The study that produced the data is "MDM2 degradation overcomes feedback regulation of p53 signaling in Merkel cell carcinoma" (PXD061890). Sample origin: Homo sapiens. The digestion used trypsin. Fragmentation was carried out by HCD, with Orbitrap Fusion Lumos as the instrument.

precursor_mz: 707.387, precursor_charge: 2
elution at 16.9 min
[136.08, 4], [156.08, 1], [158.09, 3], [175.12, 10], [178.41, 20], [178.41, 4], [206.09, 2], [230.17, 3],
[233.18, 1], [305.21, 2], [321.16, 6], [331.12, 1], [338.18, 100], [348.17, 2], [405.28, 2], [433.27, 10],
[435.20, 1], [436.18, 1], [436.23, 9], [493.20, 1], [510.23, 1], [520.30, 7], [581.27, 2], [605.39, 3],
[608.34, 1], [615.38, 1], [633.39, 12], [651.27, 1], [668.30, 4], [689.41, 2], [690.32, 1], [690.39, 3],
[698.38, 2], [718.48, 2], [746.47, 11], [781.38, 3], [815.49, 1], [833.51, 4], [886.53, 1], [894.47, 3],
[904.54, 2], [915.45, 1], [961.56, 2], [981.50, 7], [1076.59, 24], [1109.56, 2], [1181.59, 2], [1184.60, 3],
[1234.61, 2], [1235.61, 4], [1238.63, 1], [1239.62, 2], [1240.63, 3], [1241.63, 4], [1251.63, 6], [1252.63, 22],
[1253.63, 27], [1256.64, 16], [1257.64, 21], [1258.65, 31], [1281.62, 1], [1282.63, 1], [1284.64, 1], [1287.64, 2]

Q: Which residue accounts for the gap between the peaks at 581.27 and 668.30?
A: The two peaks differ by 87.03; this matches serine (S), residue mass 87.03.

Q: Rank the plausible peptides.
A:
1. (tmtpro)-QSLISAGDYR (99%)

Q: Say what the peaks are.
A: imm Y 136.08; y(1)-NH3 158.09; y(1) 175.12; tag ion 305.21; y(2)-NH3 321.16; internal SAGD 331.12; y(2) 338.18; a(1) 405.28; b(1) 433.27; y(3)-H2O 435.20; y(3)-NH3 436.18; y(4)-NH3 493.20; y(4) 510.23; b(2) 520.30; y(5) 581.27; a(3) 605.39; b(3)-H2O 615.38; b(3) 633.39; y(6)-NH3 651.27; y(6) 668.30; p-H2O++ 698.38; a(4) 718.48; b(4) 746.47; y(7) 781.38; b(5)-H2O 815.49; b(5) 833.51; b(6)-H2O 886.53; y(8) 894.47; b(6) 904.54; b(7) 961.56; y(9) 981.50; b(8) 1076.59

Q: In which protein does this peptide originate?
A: SWI/SNF-related matrix-associated actin-dependent regulator of chromatin subfamily A member 1 (SMARCA1, P28370), residues 136 to 145.

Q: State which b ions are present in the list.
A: b1, b2, b3, b4, b5, b6, b7 and b8.

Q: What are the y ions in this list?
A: y1, y2, y4, y5, y6, y7, y8 and y9.